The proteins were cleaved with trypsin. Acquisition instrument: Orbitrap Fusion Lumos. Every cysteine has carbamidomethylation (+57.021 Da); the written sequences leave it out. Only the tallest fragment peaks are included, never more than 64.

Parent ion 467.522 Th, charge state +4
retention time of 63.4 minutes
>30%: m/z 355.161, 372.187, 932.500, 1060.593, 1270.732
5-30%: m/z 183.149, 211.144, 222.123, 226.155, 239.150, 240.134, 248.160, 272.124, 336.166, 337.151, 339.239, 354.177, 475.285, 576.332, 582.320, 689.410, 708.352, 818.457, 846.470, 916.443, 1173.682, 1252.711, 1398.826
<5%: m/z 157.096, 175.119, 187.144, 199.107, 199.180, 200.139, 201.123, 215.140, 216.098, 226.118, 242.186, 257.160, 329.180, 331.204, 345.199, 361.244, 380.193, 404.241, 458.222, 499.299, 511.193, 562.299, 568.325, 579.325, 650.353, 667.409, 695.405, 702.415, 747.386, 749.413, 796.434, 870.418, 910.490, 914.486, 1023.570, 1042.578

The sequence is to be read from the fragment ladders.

Precursor (4+) at m/z 467.522: neutral mass 1866.059 Da.

Stepping through the y ions from the C-terminus, beginning from water plus a proton (19.018):
y2 248.160: +229.142 = a gap, perhaps K + T
y3 361.244: +113.084 = L/I
y4 475.285: +114.041 = N
y5 576.332: +101.047 = T
y6 689.410: +113.078 = L/I
y7 818.457: +129.047 = E
y8 932.500: +114.043 = N
y9 1060.593: +128.093 = K
y10 1173.682: +113.089 = L/I
y11 1270.732: +97.050 = P
y12 1398.826: +128.094 = K
Subtract the last y ion from the whole peptide (MH+): 468.24 = a gap that this step does not resolve

b ladder from the N-terminus, baseline proton = 1.007:
b2 257.160: +256.153 = a gap, perhaps K + Q
b3 372.187: +115.027 = D

b 372.187 plus y 1398.826 differs from the neutral mass plus two protons by 97.06 = P

Reading, N- to C-terminus: [256.153 Da]DPKPLKNELTNL[229.142 Da] (unresolved stretches are given as masses). Mass does not tell L from I, so L stands for either.

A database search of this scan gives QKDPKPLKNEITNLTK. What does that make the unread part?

256.153 Da is QK, whose residues add up to 256.154.
229.142 Da is TK, whose residues add up to 229.143.
Whole peptide: calculated 1866.057 Da, measured 1866.059.

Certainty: 99%
Assigned peaks: y11 = 1270.732, b3-NH3 = 355.161, y9 = 1060.593, b3 = 372.187, y8 = 932.500, y5 = 576.332, b3-H2O = 354.177, int. PK = 226.155, y6 = 689.410, y10 = 1173.682, y7 = 818.457, y12 = 1398.826, y11-H2O = 1252.711, y2 = 248.160, int. PL-CO = 183.149, b2-NH3 = 240.134, b2-H2O = 239.150, int. PLKNE = 582.320, y4 = 475.285, int. PL = 211.144, int. KPL = 339.239, int. TN = 216.098, y9-H2O = 1042.578, int. ITN = 329.180, b2 = 257.160, y3 = 361.244, y8-H2O = 914.486, b5-H2O = 579.325, y13^3 = 499.299, int. IT = 215.140, int. LK = 242.186, int. IT-CO = 187.144, b7^2 = 404.241, int. PLKNEI = 695.405, int. NEIT = 458.222, b4-H2O^2 = 226.118